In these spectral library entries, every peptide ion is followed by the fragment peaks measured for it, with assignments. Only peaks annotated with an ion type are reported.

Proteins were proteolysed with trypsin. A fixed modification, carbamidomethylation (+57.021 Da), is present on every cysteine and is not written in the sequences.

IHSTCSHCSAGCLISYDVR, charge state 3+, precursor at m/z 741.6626
175.119 20 y1
223.155 8 a2
225.098 4 HS internal
251.150 66 b2
274.188 100 y2
389.215 5 y3
639.314 38 y5
752.391 19 y6
865.474 8 y7
1082.536 27 y9
1153.567 6 y10
1240.605 18 y11
How sure: 0.99

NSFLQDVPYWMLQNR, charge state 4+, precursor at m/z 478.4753
86.094 14 L/I immonium
331.134 17 b3-H2O
332.126 11 b3-NH3
349.150 33 b3
400.187 20 y3-NH3
417.224 35 y3
445.204 12 b4-NH3
513.275 12 y4-NH3
530.305 43 y4
578.240 9 PYWM internal
644.307 12 y5-NH3
661.327 50 y10²⁺
661.354 10 y5
687.297 9 b6-H2O
688.283 18 b6-NH3
705.316 40 b6
830.399 13 y6-NH3
847.429 100 y6
1010.480 75 y7
1107.536 9 y8
How sure: 0.99